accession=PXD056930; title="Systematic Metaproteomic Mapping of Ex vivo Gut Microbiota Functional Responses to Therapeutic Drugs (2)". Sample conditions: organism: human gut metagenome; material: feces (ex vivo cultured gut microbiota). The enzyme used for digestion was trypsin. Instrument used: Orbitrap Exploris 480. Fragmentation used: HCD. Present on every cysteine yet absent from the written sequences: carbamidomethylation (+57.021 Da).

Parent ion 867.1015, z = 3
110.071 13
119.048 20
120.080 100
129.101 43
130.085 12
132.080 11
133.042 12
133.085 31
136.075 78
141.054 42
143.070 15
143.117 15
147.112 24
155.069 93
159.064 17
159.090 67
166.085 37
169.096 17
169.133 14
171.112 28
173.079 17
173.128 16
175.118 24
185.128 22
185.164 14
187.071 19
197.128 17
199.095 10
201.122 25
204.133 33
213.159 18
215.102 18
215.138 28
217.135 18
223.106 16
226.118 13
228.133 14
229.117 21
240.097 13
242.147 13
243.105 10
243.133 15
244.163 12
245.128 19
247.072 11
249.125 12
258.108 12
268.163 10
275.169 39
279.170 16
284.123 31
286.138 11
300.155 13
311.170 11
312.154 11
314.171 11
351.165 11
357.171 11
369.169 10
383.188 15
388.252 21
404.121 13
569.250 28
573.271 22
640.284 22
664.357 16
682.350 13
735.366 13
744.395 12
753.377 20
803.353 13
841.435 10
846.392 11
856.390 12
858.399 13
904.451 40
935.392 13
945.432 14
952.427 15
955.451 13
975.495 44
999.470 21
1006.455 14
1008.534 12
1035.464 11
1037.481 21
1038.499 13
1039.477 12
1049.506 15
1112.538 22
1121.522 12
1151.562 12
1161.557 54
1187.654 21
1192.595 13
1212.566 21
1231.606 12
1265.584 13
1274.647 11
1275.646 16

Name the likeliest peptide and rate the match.
ELGCIPADVADALIWACDQIIAGK, probability 0.98

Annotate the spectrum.
129.101: y1-H2O, 130.085: y1-NH3, 133.042: immonium C(cam), 147.112: y1, 159.090: immonium W, 204.133: y2, 215.138: a2, 242.147: internal IAG, 243.133: b2, 258.108: internal ADA, 275.169: y3, 284.123: internal PAD, 286.138: internal ADV, 300.155: b3, 383.188: internal PADV, 388.252: y4, 404.121: internal CDQ, 569.250: internal PADVAD, 573.271: b5, 856.390: b8, 904.451: y8, 955.451: b9, 975.495: y9, 1161.557: y10, 1212.566: b12, 1274.647: y11, 1275.646: y11 iso1

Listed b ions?
b2, b3, b5, b8, b9 and b12.

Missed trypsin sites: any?
The peptide contains none.

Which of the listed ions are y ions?
y1, y2, y3, y4, y8, y9, y10 and y11.

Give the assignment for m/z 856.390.
Ion b8 is the peak at m/z 856.390: the first 8 residues (ELGCIPAD), charge 1+.